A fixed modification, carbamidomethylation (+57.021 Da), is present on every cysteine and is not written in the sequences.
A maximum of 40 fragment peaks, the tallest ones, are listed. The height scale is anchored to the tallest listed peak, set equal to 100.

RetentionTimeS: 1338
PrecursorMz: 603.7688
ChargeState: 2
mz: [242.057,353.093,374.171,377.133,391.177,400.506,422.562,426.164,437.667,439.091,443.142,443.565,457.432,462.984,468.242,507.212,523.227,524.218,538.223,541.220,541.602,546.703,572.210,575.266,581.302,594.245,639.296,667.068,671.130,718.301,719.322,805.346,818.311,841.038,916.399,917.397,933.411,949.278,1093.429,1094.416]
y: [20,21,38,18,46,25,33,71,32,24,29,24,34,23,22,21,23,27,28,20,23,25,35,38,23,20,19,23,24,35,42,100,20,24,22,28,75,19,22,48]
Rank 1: ICQSPTEEDK (prob. 0.90)
PTMs: only the fixed ones | Molecular formula: C48H79N13O21S | Calculated monoisotopic mass: 1205.5234 Da | Precursor mass error: -0.3 ppm | Matched intensity: 24% | Backbone bonds with an ion: 4 of 9 | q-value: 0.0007 | Precursor neutral mass: 1205.523 Da
Peak annotations: 805.346 [y7], 933.411 [y8], 391.177 [y3], 538.223 [y9-H2O++], 916.399 [y8-NH3], 1093.429 [y9]

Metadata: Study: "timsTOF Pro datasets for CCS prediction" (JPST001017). The material is from Escherichia coli. Experimental condition: run type: fraction series; extract: tryptic digest, SCX StageTip fractionation; fraction: SCX fraction 2. Proteins were digested with trypsin. Spectra from timsTOF Pro.